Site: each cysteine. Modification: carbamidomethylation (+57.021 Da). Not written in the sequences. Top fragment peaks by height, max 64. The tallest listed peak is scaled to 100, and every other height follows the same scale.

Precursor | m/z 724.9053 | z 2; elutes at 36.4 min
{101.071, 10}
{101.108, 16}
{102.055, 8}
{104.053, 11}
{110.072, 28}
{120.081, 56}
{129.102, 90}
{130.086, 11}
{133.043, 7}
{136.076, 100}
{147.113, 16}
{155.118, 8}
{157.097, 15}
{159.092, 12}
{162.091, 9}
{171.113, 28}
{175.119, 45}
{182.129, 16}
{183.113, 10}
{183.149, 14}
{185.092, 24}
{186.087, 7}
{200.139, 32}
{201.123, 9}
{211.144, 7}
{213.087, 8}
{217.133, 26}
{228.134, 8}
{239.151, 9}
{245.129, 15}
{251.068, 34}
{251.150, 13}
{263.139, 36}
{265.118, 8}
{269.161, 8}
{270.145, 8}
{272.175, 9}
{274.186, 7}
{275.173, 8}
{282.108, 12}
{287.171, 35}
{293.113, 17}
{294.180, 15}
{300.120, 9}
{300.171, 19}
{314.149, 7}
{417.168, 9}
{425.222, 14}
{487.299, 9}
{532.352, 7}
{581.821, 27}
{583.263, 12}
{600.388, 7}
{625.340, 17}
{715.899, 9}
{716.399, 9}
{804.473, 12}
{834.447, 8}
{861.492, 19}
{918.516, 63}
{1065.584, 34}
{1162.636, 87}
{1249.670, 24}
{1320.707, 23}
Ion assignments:
mz,ion
175.119,y1+
274.186,y2+
487.299,y4+
600.388,y5+
804.473,y7+
861.492,y8+
918.516,y9+
1065.584,y10+
1162.636,y11+
581.821,y11++
1249.670,y12+
625.340,y12++
1320.707,y13+
200.139,b2+
287.171,b3+
182.129,b2-H2O+
183.113,b2-NH3+
269.161,b3-H2O+
270.145,b3-NH3+
101.108,a1+
715.899,precursor-H2O++
157.097,internal SP-CO
185.092,internal SP
217.133,internal PF-CO
228.134,internal IN
245.129,internal PF
120.081,F immonium
716.399,precursor-H2O++ iso1
Match: KASPFGGGFINVVR [very high]
Calculated mass: 1447.7936 Da; Bond coverage: 11 of 13

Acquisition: Recorded for this sample: organism: Heteractis magnifica; material: tentacle tissue. Cleaved with trypsin. Instrument: Q Exactive; fragmentation: HCD.